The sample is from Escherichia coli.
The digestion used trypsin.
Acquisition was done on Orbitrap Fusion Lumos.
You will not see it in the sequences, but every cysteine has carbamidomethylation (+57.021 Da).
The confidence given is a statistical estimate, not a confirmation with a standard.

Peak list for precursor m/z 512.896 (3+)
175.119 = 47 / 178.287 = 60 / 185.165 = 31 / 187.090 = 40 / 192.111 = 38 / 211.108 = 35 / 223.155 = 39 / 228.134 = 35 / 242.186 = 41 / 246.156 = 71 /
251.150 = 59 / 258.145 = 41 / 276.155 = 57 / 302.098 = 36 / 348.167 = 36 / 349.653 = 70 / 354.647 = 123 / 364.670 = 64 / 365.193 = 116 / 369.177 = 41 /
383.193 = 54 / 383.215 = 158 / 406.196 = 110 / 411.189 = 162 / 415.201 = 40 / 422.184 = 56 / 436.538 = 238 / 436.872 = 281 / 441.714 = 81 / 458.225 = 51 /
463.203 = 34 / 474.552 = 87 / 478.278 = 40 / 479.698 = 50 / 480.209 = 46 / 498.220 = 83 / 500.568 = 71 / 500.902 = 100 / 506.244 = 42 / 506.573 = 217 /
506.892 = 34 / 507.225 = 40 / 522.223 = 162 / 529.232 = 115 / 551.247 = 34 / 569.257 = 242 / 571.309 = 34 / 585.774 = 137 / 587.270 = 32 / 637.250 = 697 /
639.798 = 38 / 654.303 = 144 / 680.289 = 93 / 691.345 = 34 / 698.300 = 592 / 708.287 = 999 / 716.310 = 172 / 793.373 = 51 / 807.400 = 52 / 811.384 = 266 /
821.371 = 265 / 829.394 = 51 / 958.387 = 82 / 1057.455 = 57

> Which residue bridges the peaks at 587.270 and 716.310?
A difference of 129.040 is observed; it matches glutamate (E), residue mass 129.043.

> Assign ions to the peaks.
276.155: y2 +EK | 522.223: y4 +DM | 637.250: y5 +D | 708.287: y6 +A | 354.647: y6^2 | 821.371: y7 +L | 411.189: y7^2 | 639.798: y11^2 | 587.270: b5 | 716.310: b6 +E | 829.394: b7 +L | 415.201: b7^2 | 258.145: y2-18 | 369.177: b3-18 | 498.220: b4-18 | 569.257: b5-18 | 698.300: b6-18 | 349.653: b6-18^2 | 811.384: b7-18 | 406.196: b7-18^2 | 441.714: b8-18^2 | 506.892: prec-18^3 | 507.225: prec-17^3 | 302.098: internal ADD | 458.225: internal EKEA

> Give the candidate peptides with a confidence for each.
EEKEAELADDMEK, 99%

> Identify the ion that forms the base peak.
The ion at m/z 708.287 is y6, corresponding to the last 6 residues (ADDMEK), charge 1+.

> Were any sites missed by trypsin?
1 (after K3).

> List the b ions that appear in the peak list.
b5, b6 and b7.

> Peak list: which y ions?
y2, y4, y5, y6, y7 and y11.